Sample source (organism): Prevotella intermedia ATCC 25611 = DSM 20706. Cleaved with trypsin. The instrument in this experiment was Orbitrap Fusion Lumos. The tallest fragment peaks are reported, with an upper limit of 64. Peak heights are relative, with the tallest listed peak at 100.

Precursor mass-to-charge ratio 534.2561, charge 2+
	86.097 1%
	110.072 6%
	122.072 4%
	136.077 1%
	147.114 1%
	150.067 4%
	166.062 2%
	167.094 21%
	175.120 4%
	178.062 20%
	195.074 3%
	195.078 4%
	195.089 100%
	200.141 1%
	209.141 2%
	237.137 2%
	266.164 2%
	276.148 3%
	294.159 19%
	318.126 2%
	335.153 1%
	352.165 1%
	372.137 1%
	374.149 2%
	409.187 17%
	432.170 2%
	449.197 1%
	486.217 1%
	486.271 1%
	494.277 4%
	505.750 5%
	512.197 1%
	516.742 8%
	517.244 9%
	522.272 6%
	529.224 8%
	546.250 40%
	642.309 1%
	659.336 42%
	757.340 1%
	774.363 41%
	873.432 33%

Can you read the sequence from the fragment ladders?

The uncharged mass of the precursor at m/z 534.2561 (2+) is 1066.498 Da.

With water plus a proton (19.018) as the starting point, the y ladder from the C-terminus reads:
y1 175.120: +156.102 = R
y2 335.153: +160.033 = C(+57.02)
y3 449.197: +114.044 = N
y4 546.250: +97.053 = P
y5 659.336: +113.086 = L/I
y6 774.363: +115.027 = D
y7 873.432: +99.069 = V
Gap between the last y ion and the whole peptide (MH+): 194.07 = a gap that fits G + H (order open)

b series from the N-terminal end, starting value H+ (1.007):
b2 195.089: +194.082 = a gap that fits G + H (order open)
b3 294.159: +99.070 = V
b4 409.187: +115.028 = D
b5 522.272: +113.085 = L/I

Result: <194.082>VDLPNC(cam)R, incomplete where a mass is shown. Any L could be I.

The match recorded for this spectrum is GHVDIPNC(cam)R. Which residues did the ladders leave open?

The gap of 194.082 is GH, calculated 194.080.
Total: 1066.498 Da calculated, 1066.498 Da from the precursor.

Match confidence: 0.99
Fragment ions: 86.10 Imm-L/I; 110.07 Imm-H; 167.09 a2; 175.12 y1; 195.09 b2; 209.14 HV-CO internal; 237.14 HV internal; 266.16 a3; 276.15 b3-H2O; 294.16 b3; 318.13 y2-NH3; 335.15 y2; 352.17 HVD internal; 372.14 PNC(cam) internal; 409.19 b4; 432.17 y3-NH3; 449.20 y3; 494.28 a5; 505.75 y8^2+; 522.27 b5; 529.22 y4-NH3; 546.25 y4; 642.31 y5-NH3; 659.34 y5; 757.34 y6-NH3; 774.36 y6; 873.43 y7